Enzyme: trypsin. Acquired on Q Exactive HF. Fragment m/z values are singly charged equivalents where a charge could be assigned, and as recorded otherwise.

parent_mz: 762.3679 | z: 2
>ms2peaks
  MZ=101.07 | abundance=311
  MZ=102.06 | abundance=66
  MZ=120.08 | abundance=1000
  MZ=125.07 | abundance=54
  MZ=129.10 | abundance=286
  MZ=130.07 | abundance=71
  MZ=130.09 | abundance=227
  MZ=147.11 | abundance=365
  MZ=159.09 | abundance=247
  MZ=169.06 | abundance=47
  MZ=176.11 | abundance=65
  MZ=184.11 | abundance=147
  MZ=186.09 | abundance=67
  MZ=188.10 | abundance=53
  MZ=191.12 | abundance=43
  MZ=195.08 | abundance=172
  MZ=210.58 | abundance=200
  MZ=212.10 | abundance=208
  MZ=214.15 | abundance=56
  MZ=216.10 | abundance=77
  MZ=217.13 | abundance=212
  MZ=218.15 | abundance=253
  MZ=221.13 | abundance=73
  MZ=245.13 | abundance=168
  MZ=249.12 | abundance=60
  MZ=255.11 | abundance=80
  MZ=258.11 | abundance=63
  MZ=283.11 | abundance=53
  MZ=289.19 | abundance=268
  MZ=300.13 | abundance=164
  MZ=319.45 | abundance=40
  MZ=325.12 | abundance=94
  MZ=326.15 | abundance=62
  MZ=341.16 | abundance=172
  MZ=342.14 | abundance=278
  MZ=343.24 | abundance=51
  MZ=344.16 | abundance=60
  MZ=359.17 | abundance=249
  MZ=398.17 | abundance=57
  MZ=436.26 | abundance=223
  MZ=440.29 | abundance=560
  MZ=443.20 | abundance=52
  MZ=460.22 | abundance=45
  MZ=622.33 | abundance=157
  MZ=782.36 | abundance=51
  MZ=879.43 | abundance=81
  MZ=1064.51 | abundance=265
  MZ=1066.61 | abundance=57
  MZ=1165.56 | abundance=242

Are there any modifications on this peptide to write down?
No, there is none to report.

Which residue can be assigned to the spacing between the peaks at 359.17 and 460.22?
The gap amounts to 101.05; the matching residue is threonine (T) at residue mass 101.05.

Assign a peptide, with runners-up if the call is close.
NPFTGQEQWFAAK (confidence 99%)

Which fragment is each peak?
m/z 101.07: Q immonium
m/z 102.06: E immonium
m/z 120.08: F immonium
m/z 129.10: y1-H2O
m/z 130.09: y1-NH3
m/z 147.11: y1
m/z 159.09: W immonium
m/z 184.11: a2
m/z 186.09: internal-GQ
m/z 195.08: b2-NH3
m/z 212.10: b2
m/z 217.13: internal-PF-CO
m/z 218.15: y2
m/z 221.13: internal-FT-CO
m/z 245.13: internal-PF
m/z 249.12: internal-FT
m/z 258.11: internal-QE
m/z 289.19: y3
m/z 341.16: b3-H2O
m/z 342.14: b3-NH3
m/z 359.17: b3
m/z 436.26: y4
m/z 443.20: b4-NH3
m/z 460.22: b4
m/z 622.33: y5
m/z 879.43: y7
m/z 1064.51: y9
m/z 1165.56: y10

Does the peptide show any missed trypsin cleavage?
Missed cleavages: none.

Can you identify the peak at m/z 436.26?
m/z 436.26 is identified as y4, representing the last 4 residues (FAAK), charge 1+.

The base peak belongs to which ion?
That's F immonium at m/z 120.08, in other words the immonium ion of phenylalanine.